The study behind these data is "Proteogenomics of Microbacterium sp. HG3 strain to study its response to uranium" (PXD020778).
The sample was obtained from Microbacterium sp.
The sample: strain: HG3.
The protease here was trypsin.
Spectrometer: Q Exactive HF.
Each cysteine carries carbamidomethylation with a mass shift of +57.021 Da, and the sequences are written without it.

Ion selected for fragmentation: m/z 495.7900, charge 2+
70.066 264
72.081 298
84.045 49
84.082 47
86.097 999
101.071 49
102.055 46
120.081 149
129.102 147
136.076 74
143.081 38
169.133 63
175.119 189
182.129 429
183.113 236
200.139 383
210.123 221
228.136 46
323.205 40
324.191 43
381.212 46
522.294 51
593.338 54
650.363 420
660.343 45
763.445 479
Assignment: QVLGATFVR
Probability correct: 99%
Runners-up: none
PTMs: none | Monoisotopic mass: 989.5658 Da | Intensity explained: 72% | Order taken from the database: Q1-V2, T6-V8
Matched peaks:
imm(V): 72.08
imm(Q-NH3): 84.05
imm(L/I): 86.10
a1: 101.07
imm(F): 120.08
y1: 175.12
a2: 200.14
b2-H2O: 210.12
b2: 228.14
b3-H2O: 323.21
b3-NH3: 324.19
b4-NH3: 381.21
y4: 522.29
y5: 593.34
y6: 650.36
y7: 763.45